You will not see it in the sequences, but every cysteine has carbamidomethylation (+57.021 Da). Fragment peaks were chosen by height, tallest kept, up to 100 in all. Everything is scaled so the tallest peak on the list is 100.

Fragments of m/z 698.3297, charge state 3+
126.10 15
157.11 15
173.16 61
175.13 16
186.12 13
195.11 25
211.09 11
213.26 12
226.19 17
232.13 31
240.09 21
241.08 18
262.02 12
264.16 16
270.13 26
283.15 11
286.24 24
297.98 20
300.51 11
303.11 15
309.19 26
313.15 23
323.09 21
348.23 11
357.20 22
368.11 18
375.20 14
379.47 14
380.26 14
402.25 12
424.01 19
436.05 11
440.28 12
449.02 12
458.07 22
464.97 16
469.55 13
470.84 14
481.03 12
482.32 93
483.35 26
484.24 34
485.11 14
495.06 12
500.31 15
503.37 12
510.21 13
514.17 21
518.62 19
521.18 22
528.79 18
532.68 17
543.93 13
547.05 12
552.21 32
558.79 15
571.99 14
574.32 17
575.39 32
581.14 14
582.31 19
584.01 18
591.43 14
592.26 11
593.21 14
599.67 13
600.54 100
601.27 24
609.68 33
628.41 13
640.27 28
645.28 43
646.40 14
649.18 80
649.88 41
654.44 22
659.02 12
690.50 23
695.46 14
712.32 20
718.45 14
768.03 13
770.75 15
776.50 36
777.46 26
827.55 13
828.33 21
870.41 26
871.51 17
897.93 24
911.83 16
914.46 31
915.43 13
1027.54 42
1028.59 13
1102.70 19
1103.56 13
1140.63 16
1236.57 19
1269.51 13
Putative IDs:
- SLS(ph)AEEQQLLSDHAELSR [75%]
- S(ph)LSAEEQQLLSDHAELSR [25%]
Source protein: Protein MAM3 (MAM3, Q12296) | Protein positions: 536-553 | Precursor neutral mass: 2091.967 Da
Peak assignments for the first candidate: y1-18 (157.11), a2 (173.16), y1 (175.13), y2 (262.02), b3-98 (270.13), b3 (368.11), y3 (375.20), y5 (575.39), y6 (712.32), y7 (827.55), y8 (914.46), y8+i (915.43), y9 (1027.54), y9+i (1028.59), y10 (1140.63)

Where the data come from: Species sampled: Saccharomyces cerevisiae. Protein cleavage by trypsin. Analysis was carried out on Orbitrap Fusion Lumos. Fragment m/z values are accurate only to about 0.5.